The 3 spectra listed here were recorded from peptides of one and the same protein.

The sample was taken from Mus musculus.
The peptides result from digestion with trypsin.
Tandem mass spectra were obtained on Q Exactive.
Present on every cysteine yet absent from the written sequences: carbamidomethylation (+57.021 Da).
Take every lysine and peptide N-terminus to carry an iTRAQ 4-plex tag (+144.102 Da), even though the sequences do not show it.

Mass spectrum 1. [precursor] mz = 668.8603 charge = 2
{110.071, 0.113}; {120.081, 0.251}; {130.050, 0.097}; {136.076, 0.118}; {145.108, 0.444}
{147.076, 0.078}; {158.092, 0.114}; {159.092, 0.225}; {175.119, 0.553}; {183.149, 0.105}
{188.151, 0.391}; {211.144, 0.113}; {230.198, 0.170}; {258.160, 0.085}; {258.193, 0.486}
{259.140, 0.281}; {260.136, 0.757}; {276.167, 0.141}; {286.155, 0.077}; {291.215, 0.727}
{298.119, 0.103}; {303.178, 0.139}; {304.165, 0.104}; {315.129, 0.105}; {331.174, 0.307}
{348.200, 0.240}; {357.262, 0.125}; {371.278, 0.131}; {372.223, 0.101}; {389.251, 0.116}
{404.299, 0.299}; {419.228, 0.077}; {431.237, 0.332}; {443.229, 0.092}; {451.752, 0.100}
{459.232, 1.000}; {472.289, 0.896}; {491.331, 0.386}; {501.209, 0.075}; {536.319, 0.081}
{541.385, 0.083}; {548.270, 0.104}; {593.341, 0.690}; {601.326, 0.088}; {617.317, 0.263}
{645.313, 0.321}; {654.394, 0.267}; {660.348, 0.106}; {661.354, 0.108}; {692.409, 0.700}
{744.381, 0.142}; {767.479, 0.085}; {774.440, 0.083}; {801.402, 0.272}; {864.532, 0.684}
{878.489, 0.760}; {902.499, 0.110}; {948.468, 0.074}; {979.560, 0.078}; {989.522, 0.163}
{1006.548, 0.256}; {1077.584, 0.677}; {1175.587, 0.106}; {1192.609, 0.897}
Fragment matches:
ion	m/z
F immonium	120.081
cleaved tag	145.108
y1-17	158.092
W immonium	159.092
y1	175.119
int(WV-28)	258.160
y2-17	259.140
b1	260.136
y2	276.167
int(WV)	286.155
a2	303.178
int(VGF)	304.165
b2	331.174
y3-17	372.223
y3	389.251
int(GFIT)	419.228
a3	431.237
b3	459.232
y4	536.319
y5	593.341
a4	617.317
b4	645.313
precursor-17^2+	660.348
y6	692.409
b5	744.381
b6	801.402
y7	878.489
b7	948.468
y8-17	989.522
y8	1006.548
y9	1077.584
Candidate sequences:
* DAQWVGFITR (confident)

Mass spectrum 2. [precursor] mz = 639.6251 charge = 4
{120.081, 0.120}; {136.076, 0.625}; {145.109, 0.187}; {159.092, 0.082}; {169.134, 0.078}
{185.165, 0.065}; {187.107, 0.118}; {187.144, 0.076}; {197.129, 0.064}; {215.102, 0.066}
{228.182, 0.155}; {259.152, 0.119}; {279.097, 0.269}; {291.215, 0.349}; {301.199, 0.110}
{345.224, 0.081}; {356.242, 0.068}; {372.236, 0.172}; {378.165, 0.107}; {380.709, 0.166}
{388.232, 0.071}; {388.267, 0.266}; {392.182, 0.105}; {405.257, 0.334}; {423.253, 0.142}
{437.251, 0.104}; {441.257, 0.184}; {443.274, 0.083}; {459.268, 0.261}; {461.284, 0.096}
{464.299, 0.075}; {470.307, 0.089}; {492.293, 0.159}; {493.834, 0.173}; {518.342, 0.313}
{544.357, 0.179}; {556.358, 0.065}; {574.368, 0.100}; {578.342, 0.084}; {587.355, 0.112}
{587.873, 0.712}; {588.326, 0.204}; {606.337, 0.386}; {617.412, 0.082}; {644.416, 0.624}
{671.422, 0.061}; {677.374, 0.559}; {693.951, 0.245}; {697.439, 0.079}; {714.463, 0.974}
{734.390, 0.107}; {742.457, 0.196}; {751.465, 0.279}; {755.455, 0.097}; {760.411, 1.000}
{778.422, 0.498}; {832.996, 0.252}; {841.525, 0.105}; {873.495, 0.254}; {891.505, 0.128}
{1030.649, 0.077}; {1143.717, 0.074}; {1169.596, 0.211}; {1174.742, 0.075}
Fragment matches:
ion	m/z
F immonium	120.081
Y immonium	136.076
cleaved tag	145.109
int(PV-28)	169.134
int(DV-28)	187.107
int(PV)	197.129
int(DV)	215.102
b1	259.152
int(YD)	279.097
y1	291.215
b2	372.236
int(YDV)	378.165
y2-17	388.232
int(IYD)	392.182
y2	405.257
b3-18	441.257
int(STK-18)	443.274
b3	459.268
int(STK)	461.284
y6^2+	493.834
y3	518.342
y7^2+	544.357
int(LSTK)	574.368
a4	578.342
y8^2+	587.873
b4-18	588.326
b4	606.337
y4	617.412
y9^2+	644.416
b5	677.374
y10^2+	693.951
y5-17	697.439
y5	714.463
y11-18^2+	742.457
y11^2+	751.465
b6-18	760.411
b6	778.422
y12^2+	832.996
b7-18	873.495
b7	891.505
b9	1169.596
y8	1174.742
Candidate sequences:
* NLSFATIYDVLSTKPVLNK (confident)

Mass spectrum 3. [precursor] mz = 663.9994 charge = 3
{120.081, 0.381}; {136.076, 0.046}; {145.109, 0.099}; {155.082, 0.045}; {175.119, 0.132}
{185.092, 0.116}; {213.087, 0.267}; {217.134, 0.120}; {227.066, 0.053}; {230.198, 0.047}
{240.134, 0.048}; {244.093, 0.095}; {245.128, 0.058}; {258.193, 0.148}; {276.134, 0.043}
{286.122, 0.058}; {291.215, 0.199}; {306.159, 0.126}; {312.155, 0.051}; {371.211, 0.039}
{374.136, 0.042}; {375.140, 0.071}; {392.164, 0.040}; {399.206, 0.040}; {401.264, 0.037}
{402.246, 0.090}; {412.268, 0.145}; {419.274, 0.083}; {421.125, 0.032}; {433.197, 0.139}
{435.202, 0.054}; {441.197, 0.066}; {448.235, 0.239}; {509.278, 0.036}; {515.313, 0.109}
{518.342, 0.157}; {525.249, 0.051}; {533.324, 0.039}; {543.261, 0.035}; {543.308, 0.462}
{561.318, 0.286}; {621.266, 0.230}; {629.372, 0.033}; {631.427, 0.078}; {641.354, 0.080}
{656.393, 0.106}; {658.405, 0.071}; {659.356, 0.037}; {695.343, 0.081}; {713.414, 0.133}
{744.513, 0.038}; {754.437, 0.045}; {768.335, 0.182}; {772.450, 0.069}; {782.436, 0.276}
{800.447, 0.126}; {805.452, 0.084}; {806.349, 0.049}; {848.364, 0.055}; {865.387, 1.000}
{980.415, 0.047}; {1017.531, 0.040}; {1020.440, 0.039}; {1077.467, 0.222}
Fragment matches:
ion	m/z
F immonium	120.081
cleaved tag	145.109
int(PG)	155.082
y1	175.119
int(PD-28)	185.092
int(PD)	213.087
int(PF-28)	217.134
a1	230.198
int(PF)	245.128
b1	258.193
int(PGM)	286.122
y2	306.159
int(PGMI)	399.206
b3	412.268
y7^2+	433.197
y3	435.202
a4	515.313
int(PGMIGS)	543.261
b4	543.308
y5	621.266
b5	656.393
b6	713.414
y6	768.335
a7	772.450
b7-18	782.436
b7	800.447
y7-17	848.364
y7	865.387
y8	980.415
y9	1077.467
Candidate sequences:
* LPGMIGSLPDPFGEEMR (confident)

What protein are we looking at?
Acid ceramidase (Asah1, Q9WV54).

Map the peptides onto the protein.
LPGMIGSLPDPFGEEMR (100-116), DAQWVGFITR (244-253), NLSFATIYDVLSTKPVLNK (347-365).

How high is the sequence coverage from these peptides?
12% of the protein: 46 of 394 residues.